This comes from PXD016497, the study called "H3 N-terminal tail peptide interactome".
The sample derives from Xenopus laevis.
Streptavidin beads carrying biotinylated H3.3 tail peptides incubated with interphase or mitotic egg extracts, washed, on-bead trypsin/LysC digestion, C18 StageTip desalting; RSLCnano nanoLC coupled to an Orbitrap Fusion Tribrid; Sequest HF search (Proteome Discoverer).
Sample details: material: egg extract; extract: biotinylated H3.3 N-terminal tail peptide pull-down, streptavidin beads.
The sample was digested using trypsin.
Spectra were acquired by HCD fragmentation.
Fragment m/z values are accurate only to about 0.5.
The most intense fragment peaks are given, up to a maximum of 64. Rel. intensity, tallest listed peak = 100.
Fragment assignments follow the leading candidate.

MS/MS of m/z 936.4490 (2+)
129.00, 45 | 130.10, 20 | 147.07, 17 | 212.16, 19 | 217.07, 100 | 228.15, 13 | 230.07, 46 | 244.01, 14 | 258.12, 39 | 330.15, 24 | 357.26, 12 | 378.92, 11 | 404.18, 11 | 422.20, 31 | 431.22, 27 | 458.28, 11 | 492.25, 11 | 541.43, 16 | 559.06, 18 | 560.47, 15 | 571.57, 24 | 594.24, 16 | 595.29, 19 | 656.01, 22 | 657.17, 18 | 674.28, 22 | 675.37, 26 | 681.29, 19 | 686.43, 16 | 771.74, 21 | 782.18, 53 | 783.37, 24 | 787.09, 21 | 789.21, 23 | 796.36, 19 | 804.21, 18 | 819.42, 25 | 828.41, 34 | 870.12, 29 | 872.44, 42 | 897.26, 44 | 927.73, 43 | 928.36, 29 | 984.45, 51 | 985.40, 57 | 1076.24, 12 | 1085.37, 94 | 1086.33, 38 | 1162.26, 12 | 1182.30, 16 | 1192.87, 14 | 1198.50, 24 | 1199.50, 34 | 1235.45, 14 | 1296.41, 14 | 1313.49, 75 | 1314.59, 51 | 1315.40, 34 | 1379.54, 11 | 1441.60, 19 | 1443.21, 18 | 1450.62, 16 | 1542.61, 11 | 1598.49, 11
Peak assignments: 217.07 (b2), 1085.37 (y10), 1313.49 (y12), 782.18 (y7), 984.45 (y9), 1314.59 (y12 isotope), 129.00 (y1-H2O), 897.26 (y8), 927.73 (precursor-H2O 2+), 258.12 (y2-NH3), 1086.33 (y10 isotope), 828.41 (y15 2+), 422.20 (y3), 431.22 (b4), 783.37 (y7 isotope), 1198.50 (y11), 330.15 (b3), 674.28 (b6), 771.74 (y14 2+), 681.29 (y6), 1441.60 (y13), 559.06 (b5), 147.07 (y1), 1450.62 (b14), 594.24 (y5), 541.43 (b5-H2O), 1296.41 (y12-NH3), 1542.61 (y14), 404.18 (y3-H2O)
Candidates:
1) SELTKDLTSDTSGDFQK - 99%
Formula: C78H126N20O33 | Calculated mass: 1870.8796 Da | Precursor mass error: +2.0 ppm | Intensity explained: 58% | Precursor neutral mass: 1870.883 Da